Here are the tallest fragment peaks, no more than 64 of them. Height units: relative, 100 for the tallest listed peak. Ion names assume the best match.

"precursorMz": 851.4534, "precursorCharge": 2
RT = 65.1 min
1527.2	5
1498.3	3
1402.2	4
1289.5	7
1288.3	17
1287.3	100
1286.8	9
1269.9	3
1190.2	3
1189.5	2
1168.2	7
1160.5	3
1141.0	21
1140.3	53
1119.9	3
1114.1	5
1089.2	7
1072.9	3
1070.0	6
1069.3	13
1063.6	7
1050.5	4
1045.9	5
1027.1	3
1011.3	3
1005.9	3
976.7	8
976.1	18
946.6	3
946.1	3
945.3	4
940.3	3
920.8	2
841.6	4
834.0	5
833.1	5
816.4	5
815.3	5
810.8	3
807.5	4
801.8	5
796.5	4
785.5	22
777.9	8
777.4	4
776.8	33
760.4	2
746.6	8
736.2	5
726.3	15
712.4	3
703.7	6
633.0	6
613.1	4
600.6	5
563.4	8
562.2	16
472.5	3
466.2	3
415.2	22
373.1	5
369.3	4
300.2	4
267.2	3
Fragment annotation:
y4	415.2
y5	562.2
y6	633.0
y7	746.6
y9	976.1
y11	1160.5
b6	613.1
b7	726.3
b10	1069.3
b11	1140.3
b12	1287.3
y5 13C	563.4
b12 13C	1288.3
Plausible peptides: {"LDALEALDDLAFPSVI": "confident"}
Modifications: none
Elemental formula: C78H124N16O26
Source protein: SufB domain protein (sufB2, Q9HRV5)
Protein's organism: Halobacterium salinarum
Cleavage: one end was not made by the enzyme
Order taken from the database: L1-E5, P13-I16

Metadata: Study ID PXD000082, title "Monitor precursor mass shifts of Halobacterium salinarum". The study covers Halobacterium salinarum and Homo sapiens. The study monitors systematic precursor mass shifts in high-resolution LC-MS/MS proteomics data, using tryptic digests of Halobacterium salinarum NRC-1 lysates, including a gas vesicle-depleted lysate, and human lung adenocarcinoma cell line lysates. This run is a gas vesicle-depleted lysate of H. salinarum NRC-1. Proteolysis was carried out with trypsin. MS/MS on LTQ Orbitrap, fragmentation by CID. Low-resolution MS/MS; allow 0.5 m/z on fragment masses.